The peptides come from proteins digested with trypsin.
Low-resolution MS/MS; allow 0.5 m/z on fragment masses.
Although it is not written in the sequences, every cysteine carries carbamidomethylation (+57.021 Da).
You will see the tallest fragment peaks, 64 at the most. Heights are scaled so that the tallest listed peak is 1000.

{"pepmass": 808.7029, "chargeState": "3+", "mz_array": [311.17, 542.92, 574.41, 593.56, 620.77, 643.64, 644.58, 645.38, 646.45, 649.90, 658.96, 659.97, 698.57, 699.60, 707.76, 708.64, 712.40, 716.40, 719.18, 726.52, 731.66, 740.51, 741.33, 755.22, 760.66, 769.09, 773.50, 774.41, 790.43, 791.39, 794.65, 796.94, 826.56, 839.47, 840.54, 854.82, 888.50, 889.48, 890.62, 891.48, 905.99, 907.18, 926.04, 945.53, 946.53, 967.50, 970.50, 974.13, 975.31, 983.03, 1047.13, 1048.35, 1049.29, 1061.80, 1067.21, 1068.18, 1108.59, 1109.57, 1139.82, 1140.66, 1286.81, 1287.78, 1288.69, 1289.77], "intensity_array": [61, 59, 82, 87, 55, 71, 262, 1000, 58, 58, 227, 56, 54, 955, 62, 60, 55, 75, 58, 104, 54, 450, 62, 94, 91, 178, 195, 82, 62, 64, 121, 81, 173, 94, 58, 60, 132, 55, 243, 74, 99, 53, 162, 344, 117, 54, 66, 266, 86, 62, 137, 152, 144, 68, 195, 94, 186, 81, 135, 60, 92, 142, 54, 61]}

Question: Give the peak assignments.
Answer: 574.41 -> y5, 645.38 -> y6, 716.40 -> y7, 773.50 -> y8, 888.50 -> y9, 945.53 -> y10, 1108.59 -> y11, 1067.21 -> y20(2+), 712.40 -> b6, 542.92 -> b9(2+), 593.56 -> b10(2+), 658.96 -> b11(2+), 740.51 -> b12(2+), 769.09 -> b13(2+), 826.56 -> b14(2+), 890.62 -> b16(2+), 983.03 -> b18(2+), 1047.13 -> b19(2+), 1139.82 -> b21(2+), 974.13 -> y18(2+) or b18-H2O(2+), 646.45 -> y6 13C, 774.41 -> y8 13C, 889.48 -> y9 13C, 946.53 -> y10 13C, 1109.57 -> y11 13C

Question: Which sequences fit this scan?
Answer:
  YKGEPHVCITMYGDGAANQGQK | 99%

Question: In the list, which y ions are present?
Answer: y5, y6, y7, y8, y9, y10, y11 and y20.

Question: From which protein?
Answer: Pyruvate dehydrogenase E1 component subunit alpha (CHLRE_07g337650v5, A0A2K3DKC3), residues 185 to 206.